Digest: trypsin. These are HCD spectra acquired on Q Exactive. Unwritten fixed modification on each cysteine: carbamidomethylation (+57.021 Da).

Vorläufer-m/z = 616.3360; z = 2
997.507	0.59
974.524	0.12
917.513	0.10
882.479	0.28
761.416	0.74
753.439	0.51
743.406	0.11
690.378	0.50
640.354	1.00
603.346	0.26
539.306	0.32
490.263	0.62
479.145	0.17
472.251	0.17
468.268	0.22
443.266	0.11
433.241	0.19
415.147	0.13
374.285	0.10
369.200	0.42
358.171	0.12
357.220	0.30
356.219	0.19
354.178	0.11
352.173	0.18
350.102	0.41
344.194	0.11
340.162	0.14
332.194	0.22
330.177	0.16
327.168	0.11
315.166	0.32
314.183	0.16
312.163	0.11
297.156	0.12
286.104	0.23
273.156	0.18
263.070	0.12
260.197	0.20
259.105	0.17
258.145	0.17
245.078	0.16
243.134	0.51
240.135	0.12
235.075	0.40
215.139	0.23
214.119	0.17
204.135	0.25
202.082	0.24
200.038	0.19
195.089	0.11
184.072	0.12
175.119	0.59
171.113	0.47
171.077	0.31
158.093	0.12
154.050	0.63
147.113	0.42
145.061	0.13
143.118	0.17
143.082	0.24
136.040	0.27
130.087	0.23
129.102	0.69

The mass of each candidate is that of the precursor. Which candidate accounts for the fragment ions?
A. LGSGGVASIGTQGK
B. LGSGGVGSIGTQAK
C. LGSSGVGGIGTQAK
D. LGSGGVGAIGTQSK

LGSGGVASIGTQGK, candidate A. Totals of matched b and y ions: 13 for A, 7 for B, 4 for C and 7 for D.

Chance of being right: 0.99
Annotation: 147.113 is y1 | 204.135 is y2 | 332.194 is y3 | 433.241 is y4 | 490.263 is y5 | 603.346 is y6 | 690.378 is y7 | 761.416 is y8 | 917.513 is y10 | 974.524 is y11 | 171.113 is b2 | 258.145 is b3 | 315.166 is b4 | 129.102 is y1-H2O | 130.087 is y1-NH3 | 314.183 is y3-H2O | 472.251 is y5-H2O | 743.406 is y8-H2O | 240.135 is b3-H2O | 297.156 is b4-H2O | 354.178 is b5-H2O | 143.118 is a2 | 184.072 is int(GSG-H2O) | 202.082 is int(GSG) | 214.119 is int(GGV) | 259.105 is int(GSGG)
Probable second peptide in the scan: SM[+15.9949]DEITAVGHR, charge 2, m/z 616.29; its peaks: 175.119 is y1 | 235.075 is b2 | 350.102 is b3 | 369.200 is y3 | 468.268 is y4 | 479.145 is b4 | 539.306 is y5 | 640.354 is y6 | 753.439 is y7 | 882.479 is y8 | 997.507 is y9